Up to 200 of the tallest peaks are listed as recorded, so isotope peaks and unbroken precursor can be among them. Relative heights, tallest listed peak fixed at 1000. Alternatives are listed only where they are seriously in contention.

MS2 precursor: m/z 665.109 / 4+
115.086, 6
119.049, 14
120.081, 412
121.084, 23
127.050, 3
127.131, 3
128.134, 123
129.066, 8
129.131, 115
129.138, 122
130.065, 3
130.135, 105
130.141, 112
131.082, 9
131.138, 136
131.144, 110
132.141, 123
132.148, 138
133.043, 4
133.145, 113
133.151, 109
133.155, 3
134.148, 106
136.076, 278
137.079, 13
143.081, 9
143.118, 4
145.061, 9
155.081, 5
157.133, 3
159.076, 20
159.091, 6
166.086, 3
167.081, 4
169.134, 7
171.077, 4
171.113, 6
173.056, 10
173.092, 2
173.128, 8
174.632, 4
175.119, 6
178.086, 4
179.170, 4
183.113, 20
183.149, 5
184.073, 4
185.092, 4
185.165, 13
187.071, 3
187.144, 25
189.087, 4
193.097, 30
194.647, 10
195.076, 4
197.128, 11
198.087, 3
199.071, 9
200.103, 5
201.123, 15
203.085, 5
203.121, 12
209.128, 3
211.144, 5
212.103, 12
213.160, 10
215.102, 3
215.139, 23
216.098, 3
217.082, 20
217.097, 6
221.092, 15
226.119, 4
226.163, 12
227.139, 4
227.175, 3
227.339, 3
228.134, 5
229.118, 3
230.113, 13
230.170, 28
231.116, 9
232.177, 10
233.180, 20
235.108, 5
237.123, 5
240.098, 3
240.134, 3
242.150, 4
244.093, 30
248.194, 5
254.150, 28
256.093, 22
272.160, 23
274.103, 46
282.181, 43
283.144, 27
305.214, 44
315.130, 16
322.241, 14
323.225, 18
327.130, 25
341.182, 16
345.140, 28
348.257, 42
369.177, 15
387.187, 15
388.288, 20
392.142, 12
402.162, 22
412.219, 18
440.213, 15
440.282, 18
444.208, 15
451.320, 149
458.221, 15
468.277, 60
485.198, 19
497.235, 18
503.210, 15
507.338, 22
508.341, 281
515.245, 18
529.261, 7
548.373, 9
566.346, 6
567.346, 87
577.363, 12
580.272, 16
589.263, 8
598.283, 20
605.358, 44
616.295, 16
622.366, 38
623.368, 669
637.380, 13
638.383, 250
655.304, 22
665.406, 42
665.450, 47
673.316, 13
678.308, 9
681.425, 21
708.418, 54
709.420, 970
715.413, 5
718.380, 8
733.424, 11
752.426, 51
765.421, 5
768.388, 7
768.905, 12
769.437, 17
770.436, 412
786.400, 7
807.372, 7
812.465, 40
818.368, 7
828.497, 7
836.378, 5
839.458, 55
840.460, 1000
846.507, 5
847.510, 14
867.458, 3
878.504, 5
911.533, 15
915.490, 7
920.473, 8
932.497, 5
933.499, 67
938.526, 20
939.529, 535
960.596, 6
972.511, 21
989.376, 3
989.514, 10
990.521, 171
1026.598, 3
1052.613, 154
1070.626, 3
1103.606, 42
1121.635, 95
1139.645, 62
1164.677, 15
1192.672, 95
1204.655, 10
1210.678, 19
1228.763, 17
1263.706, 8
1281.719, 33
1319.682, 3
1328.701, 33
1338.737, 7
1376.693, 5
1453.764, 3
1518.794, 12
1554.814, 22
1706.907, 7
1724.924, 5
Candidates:
* (+304.21)-YVAAMVLSAAGDTLGYFN(+0.98)GK(+304.21): 0.99
PTMs: a TMTpro tag on the N-terminus, deamidation on N18 and a TMTpro tag on K20; Chemical formula: C109[13C]14H191N23[15N]4O35S; Theoretical neutral mass: 2656.4068 Da; Intensity explained: 86%; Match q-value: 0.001; Protein: ADP-ribosylhydrolase ARH1 (Adprh, Q02589); Position in protein: 9-28; Protein's organism: Rattus norvegicus; Measured neutral mass: 2656.407 Da; Order taken from the database: none
What each peak is: int(AA-CO) 115.086 | immonium F 120.081 | immonium F M+1 121.084 | tag reporter 127.131 | tag reporter 128.134 | int(AG) 129.066 | tag reporter 129.131 | tag reporter 129.138 | tag reporter 130.135 | tag reporter 130.141 | int(SA-CO) 131.082 | tag reporter 131.138 | tag reporter 131.144 | tag reporter 132.141 | tag reporter 132.148 | tag reporter 133.145 | tag reporter 133.151 | tag reporter 133.155 | tag reporter 134.148 | immonium Y 136.076 | immonium Y M+1 137.079 | int(AA) 143.081 | int(VA-CO) 143.118 | int(GD-CO) 145.061 | int(SA) 159.076 | int(VA) 171.113 | int(GD) 173.056 | int(LS-CO) 173.128 | int(LS-H2O) 183.113 | int(VL-CO) 185.165 | int(TL-CO) 187.144 | int(DT-CO) 189.087 | int(GY-CO) 193.097 | int(TL-H2O) 197.128 | int(DT-H2O) 199.071 | int(AAG) 200.103 | int(LS) 201.123 | int(AM) 203.085 | int(MV-CO) 203.121 | int(SAA-H2O) 212.103 | int(VL) 213.160 | int(TL) 215.139 | int(DT) 217.082 | int(GY) 221.092 | y1(2+) 226.163 | int(SAA) 230.113 | int(MV) 231.116 | int(VAA) 242.150 | int(AGD) 244.093 | int(LSA-H2O) 254.150 | int(GDT-H2O) 256.093 | int(LSA) 272.160 | int(GDT) 274.103 | intact tag 305.214 | int(AAGD) 315.130 | int(AGDT) 345.140 | int(GDTL) 387.187 | a1 440.282 | y1 451.320 | b1 468.277 | y2 508.341 | b2 567.346 | y3-H2O 605.358 | y3 623.368 | b3 638.383 | a4 681.425 | b4 709.420 | y4-H2O 752.426 | y4 770.436 | a5 812.465 | b5 840.460 | a6 911.533 | y5 933.499 | b6 939.529 | y6 990.521 | b7 1052.613 | y7 1103.606 | b8-H2O 1121.635 | b8 1139.645 | b9-H2O 1192.672 | y8 1204.655 | b9 1210.678 | b10-H2O 1263.706 | b10 1281.719 | y9 1319.682 | b11 1338.737 | y10 1376.693 | b12 1453.764 | b13 1554.814 | b15-H2O 1706.907 | b15 1724.924

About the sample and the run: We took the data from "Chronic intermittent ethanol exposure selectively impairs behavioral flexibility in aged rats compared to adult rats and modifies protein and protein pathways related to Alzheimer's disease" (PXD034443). The sample analysed here came from Rattus norvegicus. Conditions of this sample: material: hippocampus; time: aged (70 weeks old at start); tmt mix: ethanol gavage and water gavage rats; fraction: 20. The sample was digested using trypsin. The data come from Q Exactive HF.